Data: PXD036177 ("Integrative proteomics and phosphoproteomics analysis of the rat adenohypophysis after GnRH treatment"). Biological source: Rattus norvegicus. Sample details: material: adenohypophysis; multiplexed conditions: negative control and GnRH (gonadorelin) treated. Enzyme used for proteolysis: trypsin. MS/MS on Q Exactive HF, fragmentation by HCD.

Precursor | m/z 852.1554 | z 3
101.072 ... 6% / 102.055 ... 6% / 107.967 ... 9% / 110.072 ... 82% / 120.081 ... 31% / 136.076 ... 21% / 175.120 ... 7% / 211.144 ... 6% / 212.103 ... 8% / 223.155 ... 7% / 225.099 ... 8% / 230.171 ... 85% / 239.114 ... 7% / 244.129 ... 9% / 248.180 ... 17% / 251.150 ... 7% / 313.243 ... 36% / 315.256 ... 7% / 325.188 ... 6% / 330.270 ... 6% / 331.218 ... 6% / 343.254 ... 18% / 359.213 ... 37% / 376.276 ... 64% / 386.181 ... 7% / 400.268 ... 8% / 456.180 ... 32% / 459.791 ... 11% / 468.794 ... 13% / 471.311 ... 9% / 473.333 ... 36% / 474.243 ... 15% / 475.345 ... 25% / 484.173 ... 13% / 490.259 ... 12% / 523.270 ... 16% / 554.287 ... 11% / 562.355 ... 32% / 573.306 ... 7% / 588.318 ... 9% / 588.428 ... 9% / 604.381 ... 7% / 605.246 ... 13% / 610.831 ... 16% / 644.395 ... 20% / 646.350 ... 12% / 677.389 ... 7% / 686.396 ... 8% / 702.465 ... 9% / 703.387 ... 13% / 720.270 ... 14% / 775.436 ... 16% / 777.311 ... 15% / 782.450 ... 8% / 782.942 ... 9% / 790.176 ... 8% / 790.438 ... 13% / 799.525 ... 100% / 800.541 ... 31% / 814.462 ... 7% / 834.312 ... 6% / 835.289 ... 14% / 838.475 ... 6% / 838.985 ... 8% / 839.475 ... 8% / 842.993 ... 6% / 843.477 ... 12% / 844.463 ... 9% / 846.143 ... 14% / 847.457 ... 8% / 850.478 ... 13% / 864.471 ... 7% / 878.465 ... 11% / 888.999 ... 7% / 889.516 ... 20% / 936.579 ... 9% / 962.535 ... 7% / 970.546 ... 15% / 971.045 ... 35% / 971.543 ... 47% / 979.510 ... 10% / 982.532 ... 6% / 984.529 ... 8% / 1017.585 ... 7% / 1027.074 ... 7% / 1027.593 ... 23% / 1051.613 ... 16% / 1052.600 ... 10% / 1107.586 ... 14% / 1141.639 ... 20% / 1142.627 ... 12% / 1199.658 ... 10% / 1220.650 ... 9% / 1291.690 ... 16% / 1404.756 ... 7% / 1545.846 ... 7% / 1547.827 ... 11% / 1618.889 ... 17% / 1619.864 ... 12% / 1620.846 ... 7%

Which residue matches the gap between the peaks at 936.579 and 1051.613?
The step is 115.034; aspartate (D) has residue mass 115.027 and matches it.

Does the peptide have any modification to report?
Yes. Modification entry: a TMT 6/10/11-plex tag on the N-terminus and a TMT 6/10/11-plex tag on K18.

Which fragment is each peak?
799.525,y5
230.171,intact tag
110.072,imm H
376.276,y1
120.081,imm F
475.345,y2
343.254,b1
1618.889,b12
1291.690,b9
1051.613,y7
1107.586,b7
846.143,precursor-18(3+)
468.794,y6(2+)
703.387,b4
850.478,b5
878.465,b13(2+)
979.510,b6
702.465,y4
588.428,y3
936.579,y6
1220.650,b8
471.311,b2
400.268,y5(2+)
1404.756,b10
315.256,a1
102.055,imm E
101.072,imm Q
325.188,int(PNI)

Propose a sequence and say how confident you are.
(tmt)-IQTMFEQLALVDHPNIVK(tmt)
Reliability: 0.99

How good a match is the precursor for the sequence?
Error +1.9 ppm vs. calculated m/z 852.1538.

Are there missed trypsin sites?
None were missed.

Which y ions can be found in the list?
y1, y2, y3, y4, y5, y6 and y7.

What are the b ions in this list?
b1, b2, b4, b5, b6, b7, b8, b9, b10, b12 and b13.